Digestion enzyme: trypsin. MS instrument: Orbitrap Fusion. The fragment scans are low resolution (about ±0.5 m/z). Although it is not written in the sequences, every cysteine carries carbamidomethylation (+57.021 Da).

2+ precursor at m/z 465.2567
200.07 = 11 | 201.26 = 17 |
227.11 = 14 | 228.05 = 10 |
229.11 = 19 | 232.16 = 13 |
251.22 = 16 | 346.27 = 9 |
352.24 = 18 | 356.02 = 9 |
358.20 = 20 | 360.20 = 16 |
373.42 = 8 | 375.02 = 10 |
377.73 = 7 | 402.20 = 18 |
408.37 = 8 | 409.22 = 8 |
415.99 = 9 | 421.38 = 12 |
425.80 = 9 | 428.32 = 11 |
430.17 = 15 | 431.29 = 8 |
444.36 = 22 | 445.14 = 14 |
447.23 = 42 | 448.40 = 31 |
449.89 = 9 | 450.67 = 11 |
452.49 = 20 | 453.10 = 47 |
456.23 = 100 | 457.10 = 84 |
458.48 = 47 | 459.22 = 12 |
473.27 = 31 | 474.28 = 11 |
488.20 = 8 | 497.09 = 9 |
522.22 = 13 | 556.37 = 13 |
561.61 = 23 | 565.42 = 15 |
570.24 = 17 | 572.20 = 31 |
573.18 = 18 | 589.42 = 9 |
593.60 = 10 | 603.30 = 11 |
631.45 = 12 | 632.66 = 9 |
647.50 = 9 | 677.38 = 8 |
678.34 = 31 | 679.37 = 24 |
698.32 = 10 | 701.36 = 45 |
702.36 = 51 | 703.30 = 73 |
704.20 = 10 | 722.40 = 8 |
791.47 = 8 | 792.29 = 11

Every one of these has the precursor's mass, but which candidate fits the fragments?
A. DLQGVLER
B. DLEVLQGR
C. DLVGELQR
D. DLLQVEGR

B
How many b and y ions does each candidate match? 3 for A, 10 for B, 3 for C and 4 for D.

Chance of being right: 0.98
Assigned peaks:
b2 229.11
y2 232.16
b3 358.20
y3 360.20
p-H2O++ 456.23
y4 473.27
y4 isotope 474.28
b5 570.24
y5 572.20
b6 698.32
y6 701.36